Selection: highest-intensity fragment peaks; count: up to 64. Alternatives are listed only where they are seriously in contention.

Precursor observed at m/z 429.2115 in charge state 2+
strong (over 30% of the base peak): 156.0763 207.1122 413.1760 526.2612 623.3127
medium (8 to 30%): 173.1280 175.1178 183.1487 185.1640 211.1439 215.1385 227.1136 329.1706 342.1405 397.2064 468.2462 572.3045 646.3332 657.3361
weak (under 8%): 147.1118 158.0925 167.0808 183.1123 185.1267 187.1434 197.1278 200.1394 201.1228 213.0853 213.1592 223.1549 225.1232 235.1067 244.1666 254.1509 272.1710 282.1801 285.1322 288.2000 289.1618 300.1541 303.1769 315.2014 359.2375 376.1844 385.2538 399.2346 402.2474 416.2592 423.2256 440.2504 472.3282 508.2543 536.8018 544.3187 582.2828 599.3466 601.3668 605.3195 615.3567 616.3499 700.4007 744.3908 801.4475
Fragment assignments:
mz,ion
156.0763,y1
227.1136,y2
342.1405,y3
413.1760,y4
526.2612,y5
623.3127,y6
235.1067,b2
508.2543,y5-H2O
207.1122,a2
183.1487,int PL-CO
185.1267,int LA
211.1439,int PL
282.1801,int PLA
300.1541,int LAD
397.2064,int PLAD
468.2462,int PLADA
Peptide: AYPLADAH [99%]
Modified residues: none | Monoisotopic mass: 856.4079 Da | Neutral mass: 856.408 Da | Order not shown by the fragments: A1-Y2

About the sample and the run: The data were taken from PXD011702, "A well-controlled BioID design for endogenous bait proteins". Material from Homo sapiens was analysed. Experimental condition: strain: HCT116; material: cells; treatment: doxorubicin and biotin; dose: doxorubicin 1 µM; biotin 50 µM; time: 24 h; medium: McCoy's 5A with dialyzed FBS; extract: streptavidin enrichment of biotinylated proteins. Proteolysis was carried out with trypsin. Instrument = Q Exactive. Peaks come from MaxQuant's processed lists, in which most multiply charged fragments are given as 1+.